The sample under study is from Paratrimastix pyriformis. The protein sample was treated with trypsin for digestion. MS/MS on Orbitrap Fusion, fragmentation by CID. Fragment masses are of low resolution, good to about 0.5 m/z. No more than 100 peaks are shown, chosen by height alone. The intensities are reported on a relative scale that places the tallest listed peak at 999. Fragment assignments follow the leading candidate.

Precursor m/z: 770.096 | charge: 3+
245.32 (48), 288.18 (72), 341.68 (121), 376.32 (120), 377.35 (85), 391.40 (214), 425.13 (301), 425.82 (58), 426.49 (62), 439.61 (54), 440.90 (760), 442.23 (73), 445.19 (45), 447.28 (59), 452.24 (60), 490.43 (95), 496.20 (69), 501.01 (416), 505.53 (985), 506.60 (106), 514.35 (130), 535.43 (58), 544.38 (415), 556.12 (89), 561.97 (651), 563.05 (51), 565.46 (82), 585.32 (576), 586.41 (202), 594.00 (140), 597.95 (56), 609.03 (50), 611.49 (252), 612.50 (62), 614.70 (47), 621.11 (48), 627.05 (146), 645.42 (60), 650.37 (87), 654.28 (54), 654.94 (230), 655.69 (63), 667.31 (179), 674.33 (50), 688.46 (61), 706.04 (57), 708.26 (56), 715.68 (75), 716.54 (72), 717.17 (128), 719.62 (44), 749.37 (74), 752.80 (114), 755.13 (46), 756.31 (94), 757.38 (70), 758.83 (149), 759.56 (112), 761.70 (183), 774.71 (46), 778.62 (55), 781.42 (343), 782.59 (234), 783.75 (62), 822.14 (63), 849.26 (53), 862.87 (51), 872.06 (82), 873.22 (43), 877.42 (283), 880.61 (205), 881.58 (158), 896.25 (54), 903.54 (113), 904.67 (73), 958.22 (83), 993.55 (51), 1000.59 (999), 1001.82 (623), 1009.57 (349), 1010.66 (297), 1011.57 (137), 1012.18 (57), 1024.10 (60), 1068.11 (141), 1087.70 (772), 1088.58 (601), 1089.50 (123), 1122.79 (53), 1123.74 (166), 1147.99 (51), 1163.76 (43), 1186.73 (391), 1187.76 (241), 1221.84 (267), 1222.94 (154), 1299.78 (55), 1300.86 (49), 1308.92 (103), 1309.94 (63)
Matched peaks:
mz,ion
288.18,y2
425.13,y3
556.12,y4
756.31,y6
903.54,y7
1000.59,y8
501.01,y8 2+
1087.70,y9
544.38,y9 2+
1186.73,y10
594.00,y10 2+
1299.78,y11
650.37,y11 2+
514.35,b3
585.32,b4
781.42,b6
391.40,b6 2+
880.61,b7
440.90,b7 2+
1009.57,b8
505.53,b8 2+
1122.79,b9
561.97,b9 2+
1221.84,b10
611.49,b10 2+
1308.92,b11
654.94,b11 2+
877.42,b15 2+
586.41,b4 isotope
904.67,y7 isotope
1088.58,y9 isotope
1187.76,y10 isotope
1222.94,b10 isotope
1300.86,y11 isotope
1309.94,b11 isotope
Sequence: (tmt)-NAVAPVVELVSPFEAMHLR (almost certain)
Formula: C102[13C]4H171N26[15N]O28S
Calculated monoisotopic mass: 2307.2612 Da
Matched intensity: 64%
Bonds covered: 13 of 18
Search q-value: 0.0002
Protein's organism: Paratrimastix pyriformis
Order not shown by the fragments: N1-V3, P5-V6, E14-A15, L18-R19